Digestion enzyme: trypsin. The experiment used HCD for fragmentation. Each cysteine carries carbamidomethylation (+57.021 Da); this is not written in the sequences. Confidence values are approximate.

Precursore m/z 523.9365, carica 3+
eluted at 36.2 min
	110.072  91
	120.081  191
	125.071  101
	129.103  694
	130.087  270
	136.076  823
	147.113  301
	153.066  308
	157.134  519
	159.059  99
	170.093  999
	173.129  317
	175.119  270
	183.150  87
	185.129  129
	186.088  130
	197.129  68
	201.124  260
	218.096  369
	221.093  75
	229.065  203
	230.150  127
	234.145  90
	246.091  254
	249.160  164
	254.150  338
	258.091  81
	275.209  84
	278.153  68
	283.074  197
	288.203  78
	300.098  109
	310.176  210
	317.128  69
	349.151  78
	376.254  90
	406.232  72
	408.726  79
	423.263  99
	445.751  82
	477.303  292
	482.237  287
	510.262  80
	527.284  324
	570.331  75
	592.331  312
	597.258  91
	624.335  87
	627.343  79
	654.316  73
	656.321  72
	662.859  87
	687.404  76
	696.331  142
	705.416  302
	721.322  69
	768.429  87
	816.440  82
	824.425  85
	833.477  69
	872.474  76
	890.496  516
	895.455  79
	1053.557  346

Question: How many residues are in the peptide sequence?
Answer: Number of residues: 14.

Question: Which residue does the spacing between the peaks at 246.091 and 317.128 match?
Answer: The observed gap, 71.037, agrees with the residue mass of alanine (A), 71.037.

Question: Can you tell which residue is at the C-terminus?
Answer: Lysine (K)

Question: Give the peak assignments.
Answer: 129.103 y1-H2O+ | 130.087 y1-NH3+ | 136.076 imm(Y) | 147.113 y1+ | 173.129 int. SL-CO | 186.088 int. GQ | 201.124 int. SL | 218.096 a2+ | 221.093 int. YG | 229.065 b2-NH3+ | 230.150 y4-H2O++ | 246.091 b2+ | 275.209 y2+ | 317.128 b3+ | 349.151 int. YGQ | 376.254 y3+ | 408.726 y7-NH3++ | 445.751 y8++ | 477.303 y4+ | 527.284 y9++ | 592.331 y5+ | 627.343 y11++ | 662.859 y12++ | 687.404 y6-H2O+ | 705.416 y6+ | 816.440 y7-NH3+ | 833.477 y7+ | 890.496 y8+ | 1053.557 y9+

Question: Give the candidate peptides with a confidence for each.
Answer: NMASLYGQLDTTKK
Probability correct: 99%

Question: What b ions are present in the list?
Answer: b2 and b3.

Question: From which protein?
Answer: Netrin-G1 (NTNG1, Q9Y2I2), residues 239 to 252.

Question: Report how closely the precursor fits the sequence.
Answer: +0.5 ppm, based on a calculated m/z of 523.9362.

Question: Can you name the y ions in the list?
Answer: y1, y2, y3, y4, y5, y6, y7, y8, y9, y11 and y12.